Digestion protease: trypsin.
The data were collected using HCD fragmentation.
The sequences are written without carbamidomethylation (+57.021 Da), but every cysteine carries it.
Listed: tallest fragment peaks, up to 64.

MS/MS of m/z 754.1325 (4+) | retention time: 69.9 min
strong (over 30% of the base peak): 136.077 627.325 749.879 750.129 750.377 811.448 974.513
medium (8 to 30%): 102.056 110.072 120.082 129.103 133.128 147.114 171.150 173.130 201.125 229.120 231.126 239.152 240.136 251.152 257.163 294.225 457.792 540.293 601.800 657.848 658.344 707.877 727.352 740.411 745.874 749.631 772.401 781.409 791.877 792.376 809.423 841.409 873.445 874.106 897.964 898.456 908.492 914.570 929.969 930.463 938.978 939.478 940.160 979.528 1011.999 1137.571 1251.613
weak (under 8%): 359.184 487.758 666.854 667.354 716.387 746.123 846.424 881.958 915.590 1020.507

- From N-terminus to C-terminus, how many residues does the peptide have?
  25 residues long.

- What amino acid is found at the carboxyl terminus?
  That is lysine (K).

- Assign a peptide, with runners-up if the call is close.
  QKHPEKDLDQLVEMANYYALSHQQK
Posterior probability: 99%
Not ruled out: none

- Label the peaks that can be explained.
    102.056 imm. E
  110.072 imm. H
  120.082 b2-H2O²⁺
  129.103 y1-H2O
  136.077 imm. Y
  147.114 y1
  173.130 internal-LS-CO
  201.125 internal-LS
  229.120 internal-DL
  239.152 b2-H2O
  240.136 b2-NH3
  257.163 b2
  487.758 y8²⁺
  540.293 y4
  601.800 b10-NH3²⁺
  627.325 y5
  657.848 b11-H2O²⁺
  658.344 b11-NH3²⁺
  666.854 b11²⁺
  667.354 b11²⁺ 13C
  707.877 b12-NH3²⁺
  716.387 b12²⁺
  727.352 y12²⁺
  740.411 y6
  749.631 p-H2O⁴⁺
  749.879 p-NH3⁴⁺
  750.129 p-NH3⁴⁺ 13C
  750.377 p-NH3⁴⁺ 13C2
  772.401 b13-NH3²⁺
  791.877 y13²⁺
  792.376 y13²⁺ 13C
  811.448 y7
  841.409 y14²⁺
  846.424 b14²⁺
  873.445 b15-NH3²⁺
  874.106 y22³⁺
  881.958 b15²⁺
  929.969 b16-H2O²⁺
  930.463 b16-NH3²⁺
  938.978 b16²⁺
  939.478 b16²⁺ 13C
  974.513 y8
  1011.999 b17-NH3²⁺
  1020.507 b17²⁺
  1137.571 y9
  1251.613 y10

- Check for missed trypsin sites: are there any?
  2 (after K2 and K6).

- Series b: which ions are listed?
  b2, b11, b12, b14, b15, b16 and b17.

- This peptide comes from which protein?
  Sodium/calcium exchanger 3 (SLC8A3, P57103), residues 325 to 349.

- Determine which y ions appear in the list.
  y1, y4, y5, y6, y7, y8, y9, y10, y12, y13, y14 and y22.